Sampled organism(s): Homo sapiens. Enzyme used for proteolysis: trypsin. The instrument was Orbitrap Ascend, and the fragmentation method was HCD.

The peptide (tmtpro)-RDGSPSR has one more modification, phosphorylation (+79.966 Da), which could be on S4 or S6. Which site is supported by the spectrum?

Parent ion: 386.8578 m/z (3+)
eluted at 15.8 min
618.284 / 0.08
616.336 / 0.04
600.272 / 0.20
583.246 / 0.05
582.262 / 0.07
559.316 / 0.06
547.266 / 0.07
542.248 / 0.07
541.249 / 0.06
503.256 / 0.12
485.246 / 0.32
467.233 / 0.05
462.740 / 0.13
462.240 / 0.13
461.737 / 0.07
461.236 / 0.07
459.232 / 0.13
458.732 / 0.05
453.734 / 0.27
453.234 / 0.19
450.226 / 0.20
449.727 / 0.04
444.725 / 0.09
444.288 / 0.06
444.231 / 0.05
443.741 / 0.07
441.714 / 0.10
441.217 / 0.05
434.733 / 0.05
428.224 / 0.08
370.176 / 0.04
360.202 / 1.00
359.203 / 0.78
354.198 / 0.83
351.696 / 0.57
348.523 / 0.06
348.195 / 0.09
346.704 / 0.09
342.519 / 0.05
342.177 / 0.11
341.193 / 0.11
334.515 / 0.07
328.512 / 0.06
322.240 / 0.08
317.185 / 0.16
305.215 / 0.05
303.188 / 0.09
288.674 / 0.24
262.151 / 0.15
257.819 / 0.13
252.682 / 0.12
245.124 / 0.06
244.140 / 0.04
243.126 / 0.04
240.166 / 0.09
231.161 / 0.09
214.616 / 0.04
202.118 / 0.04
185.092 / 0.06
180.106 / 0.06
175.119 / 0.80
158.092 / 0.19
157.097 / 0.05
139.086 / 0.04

The modification is placed on S4, which gives (tmtpro)-RDGS(ph)PSR. It is S4, and not S6, that fits y3++ at 180.106, y2+ at 262.151 and y3+ at 359.203.

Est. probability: 99%
Peak labels: parent-H3PO4+++ = 354.198 | y1+ = 175.119 | y3+ = 359.203 | b4-H3PO4++ = 351.696 | y5-H3PO4+ = 485.246 | b2++ = 288.674 | y6-H3PO4+ = 600.272 | y1-NH3+ = 158.092 | b3++ = 317.185 | y2+ = 262.151 | y3-H2O+ = 341.193 | y3-NH3+ = 342.177 | b1++ = 231.161 | y4-H3PO4+ = 428.224 | b6-H3PO4++ = 443.741 | y3++ = 180.106 | PS internal = 185.092 | b2-NH3+ = 559.316 | y2-NH3+ = 245.124 | PS-CO internal = 157.097 | whole tag = 305.215 | y2-H2O+ = 244.140 | b3-NH3+ = 616.336 | y5-H3PO4++ = 243.126 | y4-H3PO4++ = 214.616